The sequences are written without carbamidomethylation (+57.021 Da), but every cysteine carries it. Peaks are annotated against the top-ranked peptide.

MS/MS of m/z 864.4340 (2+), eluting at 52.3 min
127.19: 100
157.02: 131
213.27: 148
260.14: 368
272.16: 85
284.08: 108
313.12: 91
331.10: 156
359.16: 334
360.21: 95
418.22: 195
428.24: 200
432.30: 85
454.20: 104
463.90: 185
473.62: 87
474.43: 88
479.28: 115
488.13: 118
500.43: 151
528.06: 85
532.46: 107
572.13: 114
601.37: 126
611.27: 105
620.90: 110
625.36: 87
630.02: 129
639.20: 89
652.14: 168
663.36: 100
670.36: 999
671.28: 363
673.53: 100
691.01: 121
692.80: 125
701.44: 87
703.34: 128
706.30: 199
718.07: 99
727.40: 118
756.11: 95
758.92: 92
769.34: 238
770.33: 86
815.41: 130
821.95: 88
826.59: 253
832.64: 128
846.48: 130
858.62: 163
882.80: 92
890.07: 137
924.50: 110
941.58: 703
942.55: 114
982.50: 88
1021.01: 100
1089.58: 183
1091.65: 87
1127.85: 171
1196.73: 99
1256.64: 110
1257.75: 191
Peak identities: 127.19 (b2-H2O), 260.14 (b3), 331.10 (a4), 359.16 (b4), 454.20 (b5-H2O), 474.43 (y4), 601.37 (b6), 670.36 (y6), 671.28 (y6 isotope), 769.34 (y7 or b8-H2O), 826.59 (y8), 924.50 (y9-NH3), 941.58 (y9), 942.55 (y9 isotope), 1256.64 (y12)
Top candidate: SGDVIESVN(+0.98)GVPVNNAR (98%)
Mods: deamidation on N9 | Molecular formula: C71H118N22O28 | Calculated monoisotopic mass: 1726.8486 Da | Precursor mass error: +2.8 ppm | Matched intensity: 41% | Bond coverage: 8 of 16 | Measured neutral mass: 1726.853 Da | Order taken from the database: S1-D3, S7-V8, G10-V11, P12-V13, N14-R17

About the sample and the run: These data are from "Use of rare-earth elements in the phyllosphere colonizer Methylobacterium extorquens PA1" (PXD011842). The sample material stems from Methylorubrum extorquens PA1. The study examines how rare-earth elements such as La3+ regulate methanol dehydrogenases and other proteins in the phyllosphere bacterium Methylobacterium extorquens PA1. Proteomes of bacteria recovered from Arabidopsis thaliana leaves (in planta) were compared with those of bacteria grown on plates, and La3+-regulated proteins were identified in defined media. The sample: strain: PA1; material: bacterial cells; setting: in planta (Arabidopsis thaliana phyllosphere). Digestion was done with trypsin. Setup: Orbitrap Fusion, HCD. Fragment masses are of low resolution, good to about 0.5 m/z.